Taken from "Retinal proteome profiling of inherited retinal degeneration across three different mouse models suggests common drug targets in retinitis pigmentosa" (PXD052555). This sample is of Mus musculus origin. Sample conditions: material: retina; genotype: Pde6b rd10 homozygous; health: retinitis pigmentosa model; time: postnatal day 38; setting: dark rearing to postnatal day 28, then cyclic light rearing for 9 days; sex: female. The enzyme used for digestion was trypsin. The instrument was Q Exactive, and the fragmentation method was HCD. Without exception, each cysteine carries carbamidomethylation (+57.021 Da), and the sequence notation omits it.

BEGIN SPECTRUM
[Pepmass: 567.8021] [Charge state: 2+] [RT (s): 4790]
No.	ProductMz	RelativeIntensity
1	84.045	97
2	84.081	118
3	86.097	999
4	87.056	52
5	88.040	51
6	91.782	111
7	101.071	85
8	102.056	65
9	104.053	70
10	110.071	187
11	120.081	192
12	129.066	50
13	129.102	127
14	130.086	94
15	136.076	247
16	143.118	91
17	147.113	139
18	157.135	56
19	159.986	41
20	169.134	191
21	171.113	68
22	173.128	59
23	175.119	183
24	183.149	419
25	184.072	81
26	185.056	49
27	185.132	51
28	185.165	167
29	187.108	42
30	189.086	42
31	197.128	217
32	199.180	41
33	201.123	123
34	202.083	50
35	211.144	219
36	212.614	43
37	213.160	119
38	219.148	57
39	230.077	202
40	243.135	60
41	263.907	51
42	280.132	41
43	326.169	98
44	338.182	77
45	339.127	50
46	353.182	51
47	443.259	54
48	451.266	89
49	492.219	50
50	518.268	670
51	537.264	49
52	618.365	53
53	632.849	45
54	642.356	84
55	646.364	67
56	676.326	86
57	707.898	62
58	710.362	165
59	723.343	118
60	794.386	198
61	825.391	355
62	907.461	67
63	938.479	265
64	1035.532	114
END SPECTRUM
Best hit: VPLDCVLYR
Certainty: 0.99
Calculated mass: 1133.5903 Da
Error: -0.6 ppm
Cleavages seen: 7 of 8
Source protein: Melanocyte protein PMEL (Pmel, Q60696)
Neutral mass: 1133.590 Da
Termini: one end was not made by the enzyme
Assigned peaks:
mz,ion
86.10,L/I immonium
88.04,D immonium
136.08,Y immonium
169.13,a2
175.12,y1
183.15,int PL-CO
185.17,int VL-CO
197.13,b2
211.14,int PL
213.16,int VL
326.17,int PLD
338.18,y2
451.27,y3
518.27,y8++
710.36,y5
825.39,y6
938.48,y7
1035.53,y8